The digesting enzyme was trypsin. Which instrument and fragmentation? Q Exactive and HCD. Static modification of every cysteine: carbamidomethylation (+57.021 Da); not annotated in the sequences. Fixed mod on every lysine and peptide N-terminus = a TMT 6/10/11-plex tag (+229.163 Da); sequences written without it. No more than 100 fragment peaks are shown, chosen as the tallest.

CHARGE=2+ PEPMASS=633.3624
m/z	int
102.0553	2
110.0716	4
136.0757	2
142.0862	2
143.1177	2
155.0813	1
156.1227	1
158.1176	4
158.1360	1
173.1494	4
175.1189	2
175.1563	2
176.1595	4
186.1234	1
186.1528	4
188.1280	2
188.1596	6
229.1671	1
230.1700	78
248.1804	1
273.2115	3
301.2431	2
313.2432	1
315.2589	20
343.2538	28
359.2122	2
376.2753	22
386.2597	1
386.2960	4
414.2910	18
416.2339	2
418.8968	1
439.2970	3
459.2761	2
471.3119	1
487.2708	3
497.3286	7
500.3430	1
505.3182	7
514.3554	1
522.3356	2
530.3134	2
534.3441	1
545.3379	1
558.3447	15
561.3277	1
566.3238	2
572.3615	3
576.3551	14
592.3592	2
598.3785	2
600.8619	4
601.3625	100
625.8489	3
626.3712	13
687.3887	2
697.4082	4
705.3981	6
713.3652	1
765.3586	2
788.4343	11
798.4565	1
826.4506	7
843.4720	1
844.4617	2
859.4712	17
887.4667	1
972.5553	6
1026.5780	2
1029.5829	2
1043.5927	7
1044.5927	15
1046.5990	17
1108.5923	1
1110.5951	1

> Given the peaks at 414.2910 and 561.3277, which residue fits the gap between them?
The interval measures 147.0367 and matches methionine (M) with oxidation, residue mass 147.0354.

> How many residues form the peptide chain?
Its length is 7 residues.

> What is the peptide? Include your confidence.
LAM[Oxidation]EAEK 99%

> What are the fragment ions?
Imm-E (102.0553), whole tag (230.1700), a(1) (315.2589), b(1) (343.2538), y(1) (376.2753), a(2) (386.2960), b(2) (414.2910), b(3)-CH4SO (497.3286), y(2) (505.3182), y(3)-H2O (558.3447), b(3) (561.3277), y(3) (576.3551), p-CH4SO(2+) (601.3625), b(4)-CH4SO (626.3712), y(4)-H2O (687.3887), b(5)-CH4SO (697.4082), y(4) (705.3981), y(5)-CH4SO (788.4343), b(6)-CH4SO (826.4506), y(6)-CH4SO (859.4712)